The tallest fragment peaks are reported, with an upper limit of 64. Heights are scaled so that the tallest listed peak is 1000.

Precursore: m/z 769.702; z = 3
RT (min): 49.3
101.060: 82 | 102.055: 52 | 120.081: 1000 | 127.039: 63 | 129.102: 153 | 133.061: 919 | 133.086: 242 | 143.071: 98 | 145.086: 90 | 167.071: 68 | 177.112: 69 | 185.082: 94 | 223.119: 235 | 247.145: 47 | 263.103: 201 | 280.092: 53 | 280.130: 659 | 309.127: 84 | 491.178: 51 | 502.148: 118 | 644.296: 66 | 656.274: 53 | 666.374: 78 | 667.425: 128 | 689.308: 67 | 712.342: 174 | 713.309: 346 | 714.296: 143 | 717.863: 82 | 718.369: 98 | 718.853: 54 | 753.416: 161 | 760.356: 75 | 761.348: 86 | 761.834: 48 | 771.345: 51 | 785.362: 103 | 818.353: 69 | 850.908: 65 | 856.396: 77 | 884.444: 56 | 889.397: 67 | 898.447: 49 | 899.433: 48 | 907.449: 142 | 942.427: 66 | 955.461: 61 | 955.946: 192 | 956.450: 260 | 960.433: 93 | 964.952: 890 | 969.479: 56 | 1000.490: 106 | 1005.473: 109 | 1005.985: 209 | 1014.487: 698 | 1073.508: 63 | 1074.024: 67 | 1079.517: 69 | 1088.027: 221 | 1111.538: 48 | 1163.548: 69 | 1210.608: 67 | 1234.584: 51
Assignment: ESETDKQAALAGNDRNIDVFN - 99%
Modifications: none | Monoisotopic mass: 2306.0775 Da | Intensity explained: 58% | Cleavages seen: 8 of 20 | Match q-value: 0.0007 | Protein's organism: Homo sapiens | Precursor neutral mass: 2306.084 Da
Peak annotations:
102.055,a1
120.081,Imm-F
133.061,y1
247.145,internal-VF
263.103,y2-NH3
280.130,y2
785.362,b15-NH3++
818.353,b7
889.397,b8
942.427,b9-H2O
955.946,b18-H2O++
956.450,b18-H2O++ iso1
960.433,b9
964.952,b18++
1005.473,b19-H2O++
1014.487,b19++
1073.508,b10
1079.517,b20-NH3++
1088.027,b20++
1163.548,y10
1234.584,y11

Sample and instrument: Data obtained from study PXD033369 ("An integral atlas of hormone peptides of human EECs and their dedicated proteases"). Source species: Homo sapiens. The sample: genotype: wild type. Keep in mind that nobody digested this sample with a protease before measuring it. Instrument used: Orbitrap Exploris 480.